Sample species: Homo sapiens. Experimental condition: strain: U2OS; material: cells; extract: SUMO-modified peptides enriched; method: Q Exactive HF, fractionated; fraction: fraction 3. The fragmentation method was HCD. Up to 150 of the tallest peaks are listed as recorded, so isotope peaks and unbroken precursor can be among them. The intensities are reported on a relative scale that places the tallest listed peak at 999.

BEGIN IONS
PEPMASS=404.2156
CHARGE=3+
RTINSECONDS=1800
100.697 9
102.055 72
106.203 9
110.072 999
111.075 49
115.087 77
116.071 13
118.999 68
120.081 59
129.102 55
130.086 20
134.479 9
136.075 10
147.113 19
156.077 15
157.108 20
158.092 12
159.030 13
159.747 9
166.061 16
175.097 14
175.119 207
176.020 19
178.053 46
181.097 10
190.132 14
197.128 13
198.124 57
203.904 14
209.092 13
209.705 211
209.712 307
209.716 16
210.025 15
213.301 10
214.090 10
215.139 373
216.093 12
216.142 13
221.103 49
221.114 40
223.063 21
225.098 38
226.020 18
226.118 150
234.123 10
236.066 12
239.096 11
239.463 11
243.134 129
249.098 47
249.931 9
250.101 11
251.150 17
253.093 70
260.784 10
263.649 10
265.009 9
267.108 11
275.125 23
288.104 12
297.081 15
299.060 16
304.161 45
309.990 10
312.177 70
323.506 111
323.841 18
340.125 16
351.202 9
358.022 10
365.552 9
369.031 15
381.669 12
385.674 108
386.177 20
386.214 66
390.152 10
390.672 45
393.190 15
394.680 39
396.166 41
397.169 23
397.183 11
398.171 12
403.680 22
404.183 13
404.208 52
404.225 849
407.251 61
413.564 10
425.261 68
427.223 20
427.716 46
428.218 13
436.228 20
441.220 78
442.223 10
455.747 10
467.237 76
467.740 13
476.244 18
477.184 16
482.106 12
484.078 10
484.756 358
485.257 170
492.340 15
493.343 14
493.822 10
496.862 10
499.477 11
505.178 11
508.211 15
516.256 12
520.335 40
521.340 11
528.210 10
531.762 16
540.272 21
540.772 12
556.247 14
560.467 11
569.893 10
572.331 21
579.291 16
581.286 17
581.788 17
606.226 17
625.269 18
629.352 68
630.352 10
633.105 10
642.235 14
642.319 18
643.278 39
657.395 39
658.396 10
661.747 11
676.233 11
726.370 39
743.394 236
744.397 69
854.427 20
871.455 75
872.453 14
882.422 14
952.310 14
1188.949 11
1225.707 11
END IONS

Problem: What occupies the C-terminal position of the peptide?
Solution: R, arginine.

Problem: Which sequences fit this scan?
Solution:
#1 LEPQNGFLHR, 0.99

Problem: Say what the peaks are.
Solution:
immonium E 102.055
immonium H 110.072
immonium H M+1 111.075
immonium F 120.081
y1-H2O 157.108
y1-NH3 158.092
y1 175.119
internal PQ-CO 198.124
a2 215.139
a2 M+1 216.142
internal PQ 226.118
b2 243.134
internal LH 251.150
y2 312.177
y8+++ 323.506
y8+++ M+1 323.841
internal PQNG 397.183
y3-H2O 407.251
y3 425.261
y7-NH3++ 427.716
y7-NH3++ M+1 428.218
y7++ 436.228
y8-NH3++ 476.244
y8++ 484.756
y8++ M+1 485.257
y9-H2O++ 540.272
y9-H2O++ M+1 540.772
y4 572.331
y5 629.352
y5 M+1 630.352
y6-NH3 726.370
y6 743.394
y6 M+1 744.397
y7-NH3 854.427
y7 871.455
y7 M+1 872.453